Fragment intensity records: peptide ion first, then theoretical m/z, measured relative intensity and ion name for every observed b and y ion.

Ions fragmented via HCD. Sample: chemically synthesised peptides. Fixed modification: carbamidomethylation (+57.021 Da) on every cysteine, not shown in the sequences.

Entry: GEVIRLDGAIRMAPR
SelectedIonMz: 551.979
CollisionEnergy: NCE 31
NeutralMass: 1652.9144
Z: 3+
mz: [175.119,187.071,272.172,286.140,343.209,399.224,436.250,456.251,474.249,493.764,550.306,555.325,590.844,691.882,734.432,740.409,783.436,911.495]
I: [90,90,21,57,18,16,999,18,70,29,112,19,65,71,19,36,335,57]
assignment: ["y1","b2","y2","b3","y3","b4","y8²⁺","b9²⁺","y4","y9²⁺","y10²⁺","b5","b11²⁺","b13²⁺","y13²⁺","b14²⁺","b7","b9"]

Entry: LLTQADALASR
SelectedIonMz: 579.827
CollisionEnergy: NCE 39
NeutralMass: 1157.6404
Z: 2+
mz: [175.119,227.175,262.151,333.188,352.190,446.272,517.309,632.336,703.373,831.432,932.480]
I: [960,480,173,344,59,176,999,508,992,411,718]
assignment: ["y1","b2","y2","y3","y7²⁺","y4","y5","y6","y7","y8","y9"]

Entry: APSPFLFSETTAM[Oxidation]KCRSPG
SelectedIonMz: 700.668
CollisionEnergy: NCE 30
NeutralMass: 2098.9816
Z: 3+
mz: [169.097,173.092,256.129,260.124,416.225,500.250,576.256,613.334,670.800,704.351,744.334,800.877,874.411,922.423,922.937,966.453,1340.593]
I: [377,460,382,227,359,59,92,64,197,108,481,553,326,64,999,559,113]
assignment: ["b2","y2","b3","y3","y4","b5","y5","b6","y12²⁺","y6","y13²⁺","y14²⁺","y15²⁺","y8","y16²⁺","y17²⁺","y12"]

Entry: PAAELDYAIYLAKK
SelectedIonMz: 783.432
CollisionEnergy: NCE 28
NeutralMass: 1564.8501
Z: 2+
mz: [147.113,169.097,240.134,275.208,346.245,369.177,459.329,482.261,597.288,599.348,622.392,663.869,699.387,734.906,735.476,760.351,806.513,831.388,944.472,969.577,1084.604,1107.536,1197.688,1220.620,1291.657,1326.730,1397.767,1419.752,1468.805]
I: [171,795,704,271,283,935,239,426,531,89,414,48,572,336,234,158,441,239,265,593,999,157,742,91,102,421,617,31,247]
assignment: ["y1","b2","b3","y2","y3","b4","y4","b5","b6","y10²⁺","y5","y11²⁺","y12²⁺","y13²⁺","y6","b7","y7","b8","b9","y8","y9","b10","y10","b11","b12","y11","y12","b13","y13"]

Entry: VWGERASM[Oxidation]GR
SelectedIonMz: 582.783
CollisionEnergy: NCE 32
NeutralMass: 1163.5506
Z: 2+
mz: [175.119,232.140,286.155,347.177,379.176,440.209,466.208,533.248,628.320,786.389,879.410,933.425,990.446]
I: [814,390,999,740,118,242,134,605,297,113,143,165,334]
assignment: ["y1","y2","b2","y6²⁺","y3","y8²⁺","y4","y9²⁺","b5","b7","y8","b8","b9"]

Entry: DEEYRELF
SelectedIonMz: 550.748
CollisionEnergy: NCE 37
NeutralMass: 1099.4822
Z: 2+
mz: [166.086,245.077,279.170,347.146,374.119,564.314,693.284,727.377,822.326,856.420,935.411]
I: [999,621,195,19,106,238,167,751,396,962,92]
assignment: ["y1","b2","y2","b5²⁺","b3","y4","b5","y5","b6","y6","b7"]

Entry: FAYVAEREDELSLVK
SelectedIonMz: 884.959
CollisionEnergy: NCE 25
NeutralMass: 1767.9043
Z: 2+
mz: [147.113,219.113,246.181,359.265,382.176,446.297,481.245,541.251,544.801,552.282,559.381,605.772,644.841,662.314,681.324,688.424,694.375,705.830,762.372,775.907,803.451,811.425,811.907,837.425,966.468,1081.495,1088.595,1210.537,1288.674,1323.622,1387.743,1410.654,1523.738,1622.806]
I: [818,107,917,244,289,346,114,24,37,39,273,246,31,353,87,408,41,729,159,317,52,89,189,38,44,541,138,561,160,383,42,577,999,760]
assignment: ["y1","b2","y2","y3","b3","y4","b4","b9²⁺","y9²⁺","b5","y5","b10²⁺","y11²⁺","b11²⁺","b6","y6","y12²⁺","b12²⁺","b13²⁺","y13²⁺","y7","y14²⁺","b14²⁺","b7","b8","b9","y9","b10","y11","b11","y12","b12","b13","b14"]

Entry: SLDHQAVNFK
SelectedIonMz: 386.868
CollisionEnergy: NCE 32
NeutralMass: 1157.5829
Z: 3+
mz: [147.113,201.123,227.108,254.150,291.138,294.181,408.224,422.227,453.209,479.741,507.293,536.283,578.330,581.268,652.305,706.388,751.373,843.447,958.474]
I: [999,304,18,54,21,992,846,751,174,528,382,112,754,141,140,598,30,45,22]
assignment: ["y1","b2","b4²⁺","y4²⁺","b5²⁺","y2","y3","y7²⁺","b4","y8²⁺","y4","y9²⁺","y5","b5","b6","y6","b7","y7","y8"]

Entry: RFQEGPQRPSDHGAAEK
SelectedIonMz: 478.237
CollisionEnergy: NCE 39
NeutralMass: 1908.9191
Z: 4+
mz: [147.113,216.621,276.155,281.143,304.177,306.659,347.193,418.230,422.209,432.235,450.557,456.215,475.251,479.232,498.240,500.260,521.919,545.598,561.278,588.612,592.302,598.294,612.310,618.299,646.821,649.815,675.331,718.345,727.337,746.856,782.374,803.882,814.369,817.893,843.411,911.422]
I: [151,15,46,11,89,44,73,43,9,147,14,20,154,217,280,67,70,14,108,9,32,11,32,108,22,999,18,30,8,35,17,21,8,8,30,10]
assignment: ["y1","b3²⁺","y2","b4²⁺","b2","y6²⁺","y3","y4","b7²⁺","b3","y13³⁺","y9²⁺","y5","b12³⁺","b13³⁺","b8²⁺","b14³⁺","b15³⁺","b4","b16³⁺","b10²⁺","y11²⁺","y6","b5","y12²⁺","b11²⁺","y13²⁺","b12²⁺","y7","b13²⁺","b14²⁺","y15²⁺","y8","b15²⁺","b7","y9"]

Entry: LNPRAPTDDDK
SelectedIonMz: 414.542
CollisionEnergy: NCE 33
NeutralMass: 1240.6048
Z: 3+
mz: [147.113,228.134,262.140,325.193,345.651,377.167,459.220,492.194,507.746,552.325,564.768,593.241,690.294,761.331]
I: [164,125,375,36,12,122,18,52,999,10,252,29,36,42]
assignment: ["y1","b2","y2","b6²⁺","y6²⁺","y3","y8²⁺","y4","y9²⁺","b5","y10²⁺","y5","y6","y7"]